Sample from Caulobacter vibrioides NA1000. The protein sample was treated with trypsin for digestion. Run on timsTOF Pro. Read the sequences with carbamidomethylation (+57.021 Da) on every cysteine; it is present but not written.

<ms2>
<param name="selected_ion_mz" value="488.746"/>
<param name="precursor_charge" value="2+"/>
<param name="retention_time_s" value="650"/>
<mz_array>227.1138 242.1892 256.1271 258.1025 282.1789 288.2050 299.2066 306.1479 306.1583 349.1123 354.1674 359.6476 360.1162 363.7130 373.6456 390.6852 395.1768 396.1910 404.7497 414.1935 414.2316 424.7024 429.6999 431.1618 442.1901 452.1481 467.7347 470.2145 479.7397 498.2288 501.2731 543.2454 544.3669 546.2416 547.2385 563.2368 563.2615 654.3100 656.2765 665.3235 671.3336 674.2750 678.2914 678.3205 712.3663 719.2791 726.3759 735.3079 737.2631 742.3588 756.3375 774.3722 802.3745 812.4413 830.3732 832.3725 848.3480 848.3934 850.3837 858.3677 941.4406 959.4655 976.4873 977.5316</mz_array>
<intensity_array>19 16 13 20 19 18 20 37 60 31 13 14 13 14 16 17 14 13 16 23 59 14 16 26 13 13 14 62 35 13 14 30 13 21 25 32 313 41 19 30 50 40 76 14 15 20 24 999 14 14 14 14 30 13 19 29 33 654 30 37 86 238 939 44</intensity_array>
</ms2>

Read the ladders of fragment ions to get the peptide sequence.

Precursor m/z 488.746, charge 2+, neutral mass 975.477 Da.

y ladder from the C-terminus, baseline water + proton = 19.018:
y2 306.1583: +287.1405 = a gap (could be M + R, or T + W, in either order)
y4 563.2615: +257.1032 = a gap (could be A + W, or C(+57.02) + P, or E + Q, in either order)
y5 678.2914: +115.0299 = D
y6 735.3079: +57.0165 = G
y7 848.3934: +113.0855 = L/I
Going from the last y ion to the whole peptide (MH+): 128.09 = K

The b series goes from the N-terminus, and its starting value is a proton (1.007):
b2 242.1892: +241.1819 = a gap (could be K + L/I, in either order)
b3 299.2066: +57.0174 = G
b4 414.2316: +115.0250 = D
b6 671.3336: +257.1020 = a gap (could be A + W, or C(+57.02) + P, or E + Q, in either order)
b7 802.3745: +131.0409 = M
Going from the last b ion to the whole peptide (MH+ minus water): 156.10 = R

Result: KLGD<257.1020>MR, incomplete where a mass is shown. L stands for leucine or isoleucine, which have the same mass.

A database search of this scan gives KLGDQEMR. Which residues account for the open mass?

QE accounts for the 257.1020 gap (calc. 257.101).
The peptide's calculated mass is 975.481 Da.

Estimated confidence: 99%
Fragment matches: 306.1583 y2+, 563.2615 y4+, 678.2914 y5+, 735.3079 y6+, 848.3934 y7+, 424.7024 y7++, 242.1892 b2+, 299.2066 b3+, 414.2316 b4+, 671.3336 b6+, 802.3745 b7+, 546.2416 y4-NH3+, 359.6476 y6-NH3++, 830.3732 y7-H2O+, 282.1789 b3-NH3+, 654.3100 b6-NH3+, 479.7397 p-H2O++, 976.4873 p+